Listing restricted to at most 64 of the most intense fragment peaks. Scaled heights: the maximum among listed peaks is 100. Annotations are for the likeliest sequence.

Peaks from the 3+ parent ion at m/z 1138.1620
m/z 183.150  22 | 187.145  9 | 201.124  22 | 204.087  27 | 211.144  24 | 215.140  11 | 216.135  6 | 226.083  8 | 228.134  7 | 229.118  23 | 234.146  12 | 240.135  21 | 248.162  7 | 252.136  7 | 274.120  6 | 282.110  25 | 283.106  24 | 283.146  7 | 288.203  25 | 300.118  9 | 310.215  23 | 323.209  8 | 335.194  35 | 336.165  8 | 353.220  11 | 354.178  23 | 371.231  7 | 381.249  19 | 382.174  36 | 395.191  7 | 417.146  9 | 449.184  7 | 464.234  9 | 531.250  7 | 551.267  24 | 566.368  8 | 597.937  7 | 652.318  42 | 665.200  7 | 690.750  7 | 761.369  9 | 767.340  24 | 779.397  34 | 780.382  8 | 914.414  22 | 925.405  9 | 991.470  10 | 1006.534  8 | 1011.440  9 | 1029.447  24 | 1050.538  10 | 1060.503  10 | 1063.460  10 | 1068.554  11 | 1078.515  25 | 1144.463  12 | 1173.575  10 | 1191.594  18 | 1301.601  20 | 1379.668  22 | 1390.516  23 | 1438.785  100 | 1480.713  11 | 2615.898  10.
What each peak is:
234.146,y2 +SK
335.194,y3 +T
464.234,y4 +E
551.267,y5 +S
652.318,y6 +T
767.340,y7 +D
914.414,y8 +F
1029.447,y9 +D
1144.463,y10 +D
1390.516,y12 +DM
371.231,b3 +KLE
779.397,b7
991.470,b9 +PD
1078.515,b10 +S
1191.594,b11 +L
1379.668,b13 +ST
216.135,y2-18
1011.440,y9-18
353.220,b3-18
761.369,b7-18
1060.503,b10-18
531.250,b10-17^2
1173.575,b11-18
282.110,int(SPD-18)
300.118,int(SPD)
Best match: KLEFSSSPDSLSTINDWDDMDDFDTSETSK
Chance of being right: 99%
Modified residues: none; Calculated mass: 3411.4460 Da; Precursor mass error: +5.3 ppm; Bond coverage: 16 of 29; Species: Homo sapiens; Order taken from the database: K1-E3, F4-S7, P8-D9, S12-T13, I14-D18, D19-M20, S29-K30

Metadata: Taxon: Homo sapiens. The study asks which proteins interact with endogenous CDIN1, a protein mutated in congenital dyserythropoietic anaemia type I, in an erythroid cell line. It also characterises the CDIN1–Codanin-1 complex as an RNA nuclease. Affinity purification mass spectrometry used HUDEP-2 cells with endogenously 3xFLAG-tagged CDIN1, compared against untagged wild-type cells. Sample conditions: strain: HUDEP-2. The digesting enzyme was trypsin. Which instrument and fragmentation? Q Exactive and HCD.